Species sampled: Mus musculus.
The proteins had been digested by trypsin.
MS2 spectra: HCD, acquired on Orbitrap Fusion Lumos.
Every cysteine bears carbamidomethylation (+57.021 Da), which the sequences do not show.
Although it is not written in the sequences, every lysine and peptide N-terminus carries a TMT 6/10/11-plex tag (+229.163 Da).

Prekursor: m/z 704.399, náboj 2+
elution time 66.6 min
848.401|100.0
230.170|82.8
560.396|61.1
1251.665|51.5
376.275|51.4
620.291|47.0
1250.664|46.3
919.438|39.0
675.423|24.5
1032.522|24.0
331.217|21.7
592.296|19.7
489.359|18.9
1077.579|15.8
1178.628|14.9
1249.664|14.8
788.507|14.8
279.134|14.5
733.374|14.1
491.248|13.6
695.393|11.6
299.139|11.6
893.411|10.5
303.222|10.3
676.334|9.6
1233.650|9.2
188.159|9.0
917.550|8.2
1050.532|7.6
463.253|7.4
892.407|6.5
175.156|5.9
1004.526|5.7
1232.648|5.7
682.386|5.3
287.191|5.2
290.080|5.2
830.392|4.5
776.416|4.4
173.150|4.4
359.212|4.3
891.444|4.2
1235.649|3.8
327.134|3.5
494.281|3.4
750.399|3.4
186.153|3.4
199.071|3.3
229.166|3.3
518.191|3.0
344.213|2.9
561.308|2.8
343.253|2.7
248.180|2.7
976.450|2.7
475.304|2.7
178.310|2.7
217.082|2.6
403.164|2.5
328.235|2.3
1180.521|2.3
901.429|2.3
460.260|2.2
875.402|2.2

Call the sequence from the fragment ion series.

The precursor sits at m/z 704.399 with charge 2+, so the neutral mass is 1406.783 Da.

Stepping through the y ions from the C-terminus, beginning from water plus a proton (19.018):
y1 376.275: +357.257 = K(+229.16)
y2 489.359: +113.084 = L/I
y3 560.396: +71.037 = A
y4 675.423: +115.027 = D
y5 788.507: +113.084 = L/I
y6 917.550: +129.043 = E
y7 1077.579: +160.029 = C(+57.02)
Gap between the last y ion and the whole peptide (MH+): 330.21 = T with the terminal +229.16

b ladder from the N-terminus, baseline proton = 1.007:
b1 331.217: +330.210 = T with the terminal +229.16
b2 491.248: +160.031 = C(+57.02)
b3 620.291: +129.043 = E
b4 733.374: +113.083 = L/I
b5 848.401: +115.027 = D
b6 919.438: +71.037 = A
b7 1032.522: +113.084 = L/I
From the last b ion to the whole peptide (MH+, less water): 357.26 = K(+229.16)

TCEIDALK matches; calculated mass 1406.784 Da. Telling L from I takes more than these masses.

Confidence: high
Fragment ions: 230.170 = whole tag, 290.080 = internal CE, 303.222 = a1, 331.217 = b1, 376.275 = y1, 403.164 = internal CEI, 463.253 = a2, 489.359 = y2, 491.248 = b2, 518.191 = internal CEID, 560.396 = y3, 592.296 = a3, 620.291 = b3, 675.423 = y4, 695.393 = prec-H2O(2+), 733.374 = b4, 788.507 = y5, 830.392 = b5-H2O, 848.401 = b5, 891.444 = a6, 901.429 = b6-H2O, 917.550 = y6, 919.438 = b6, 1004.526 = a7, 1032.522 = b7, 1077.579 = y7